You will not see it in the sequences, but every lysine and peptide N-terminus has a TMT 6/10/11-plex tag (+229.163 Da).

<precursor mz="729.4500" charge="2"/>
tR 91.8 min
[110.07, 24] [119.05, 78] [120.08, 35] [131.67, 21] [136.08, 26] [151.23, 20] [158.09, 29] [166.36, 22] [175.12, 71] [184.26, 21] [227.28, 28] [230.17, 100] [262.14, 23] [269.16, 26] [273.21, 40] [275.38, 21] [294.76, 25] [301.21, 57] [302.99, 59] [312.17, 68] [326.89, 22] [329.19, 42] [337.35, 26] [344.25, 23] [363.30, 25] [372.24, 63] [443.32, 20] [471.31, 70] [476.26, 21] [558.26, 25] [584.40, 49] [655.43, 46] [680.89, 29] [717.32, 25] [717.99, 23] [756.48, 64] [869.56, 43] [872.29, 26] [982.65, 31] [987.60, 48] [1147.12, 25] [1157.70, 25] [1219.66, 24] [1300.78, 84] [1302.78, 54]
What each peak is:
- 175.12: y1
- 329.19: y3
- 476.26: y4
- 987.60: y9
- 1157.70: y11
- 301.21: b1
- 372.24: b2
- 471.31: b3
- 584.40: b4
- 655.43: b5
- 756.48: b6
- 869.56: b7
- 982.65: b8
- 158.09: y1-NH3
- 312.17: y3-NH3
- 273.21: a1
- 344.25: a2
- 443.32: a3
- 120.08: F immonium
- 230.17: cleaved tag
Best candidate: AAVLATLLFPGR - 0.99
PTMs: only the fixed ones
Formula: C66[13C]4H117N16[15N]O16
Precursor mass error: -7.8 ppm
Backbone bonds with an ion: 10 of 11
From protein: Methylthioribulose-1-phosphate dehydratase (APIP, A0A5F5PRB9)
Measured neutral mass: 1456.885 Da
Residues whose order the peaks leave open: P10-G11

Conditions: Sample source (organism): Equus caballus. Sample conditions: strain: Warmblood; material: gluteus medius muscle; mixed groups: myofibrillar myopathy and control horses in one TMT10 set; extract: RIPA buffer protein extract, tryptic peptides. The peptides come from proteins digested with trypsin. The spectra were recorded on Q Exactive HF.